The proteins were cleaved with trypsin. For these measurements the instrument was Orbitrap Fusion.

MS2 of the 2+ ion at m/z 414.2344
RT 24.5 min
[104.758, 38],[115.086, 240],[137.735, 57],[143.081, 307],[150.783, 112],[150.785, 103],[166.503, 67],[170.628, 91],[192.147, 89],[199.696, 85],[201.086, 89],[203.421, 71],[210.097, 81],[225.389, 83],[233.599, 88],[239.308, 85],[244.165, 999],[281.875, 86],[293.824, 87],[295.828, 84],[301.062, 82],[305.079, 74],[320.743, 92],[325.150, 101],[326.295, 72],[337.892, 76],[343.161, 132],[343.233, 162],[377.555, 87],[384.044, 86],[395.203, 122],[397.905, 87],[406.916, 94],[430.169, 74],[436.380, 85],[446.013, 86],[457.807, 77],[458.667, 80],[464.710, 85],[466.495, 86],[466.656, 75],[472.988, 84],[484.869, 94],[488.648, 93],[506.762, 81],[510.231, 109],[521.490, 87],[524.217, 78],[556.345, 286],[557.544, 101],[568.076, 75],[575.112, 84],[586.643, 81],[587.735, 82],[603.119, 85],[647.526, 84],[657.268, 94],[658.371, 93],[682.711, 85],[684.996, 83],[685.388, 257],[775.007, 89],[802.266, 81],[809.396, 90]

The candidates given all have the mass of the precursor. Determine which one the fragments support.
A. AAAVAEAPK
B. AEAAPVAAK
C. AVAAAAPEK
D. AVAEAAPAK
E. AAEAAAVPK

E, sequence AAEAAAVPK. b and y ions with a match: 3 for A, 3 for B, 0 for C, 0 for D and 6 for E.

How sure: firm
Fragment assignments: 115.086 -> a2, 143.081 -> b2, 244.165 -> y2, 325.150 -> b4-H2O, 343.161 -> b4, 343.233 -> y3, 556.345 -> y6, 685.388 -> y7